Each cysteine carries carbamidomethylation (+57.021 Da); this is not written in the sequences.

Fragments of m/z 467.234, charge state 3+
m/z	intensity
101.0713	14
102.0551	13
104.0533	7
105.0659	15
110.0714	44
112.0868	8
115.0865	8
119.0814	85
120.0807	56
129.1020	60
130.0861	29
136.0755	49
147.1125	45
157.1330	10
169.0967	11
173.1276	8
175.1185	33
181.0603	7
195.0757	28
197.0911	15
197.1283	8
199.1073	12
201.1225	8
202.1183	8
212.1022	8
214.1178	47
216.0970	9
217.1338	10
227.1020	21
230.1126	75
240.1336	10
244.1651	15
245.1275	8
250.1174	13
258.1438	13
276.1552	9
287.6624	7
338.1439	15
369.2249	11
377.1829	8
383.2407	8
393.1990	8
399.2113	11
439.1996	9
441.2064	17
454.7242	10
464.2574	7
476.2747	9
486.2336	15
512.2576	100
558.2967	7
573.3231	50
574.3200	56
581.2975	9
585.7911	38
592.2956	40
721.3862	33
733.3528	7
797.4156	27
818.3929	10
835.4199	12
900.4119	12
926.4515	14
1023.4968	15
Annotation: 147.1125 y1+; 276.1552 y2+; 476.2747 y4+; 573.3231 y5+; 797.4156 y7+; 399.2113 y7++; 926.4515 y8+; 1023.4968 y9+; 512.2576 y9++; 585.7911 y10++; 230.1126 b2+; 377.1829 b3+; 129.1020 y1-H2O+; 130.0861 y1-NH3+; 258.1438 y2-H2O+; 454.7242 y8-H2O++; 212.1022 b2-H2O+; 202.1183 a2+; 173.1276 internal TV-CO; 199.1073 internal PT; 201.1225 internal TV; 217.1338 internal FP-CO; 227.1020 internal PE; 245.1275 internal FP; 101.0713 Imm-Q; 102.0551 Imm-E; 110.0714 Imm-H; 120.0807 Imm-F
Proposed peptides: {"TQFPESHPTVEK": "very strong, 99%"}
Modified residues: none | Monoisotopic mass: 1398.6779 Da | Explained intensity: 52% | Bonds covered: 8 of 11 | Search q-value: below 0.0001 | Residues whose order the peaks leave open: T1-Q2, S6-H7, T9-V10

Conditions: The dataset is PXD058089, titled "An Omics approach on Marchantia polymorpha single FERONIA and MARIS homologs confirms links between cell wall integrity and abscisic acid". Sample source (organism): Marchantia polymorpha. The sample: run type: fraction series; material: thallus with rhizoids; pooled conditions: Tak-1, Tak-2, Mpfer-1, Mpmri-1; extract: strong cation exchange fractionation; fraction: SCX fraction 8. Digestion protease: trypsin. Acquisition details: instrument Q Exactive Plus, fragmentation HCD.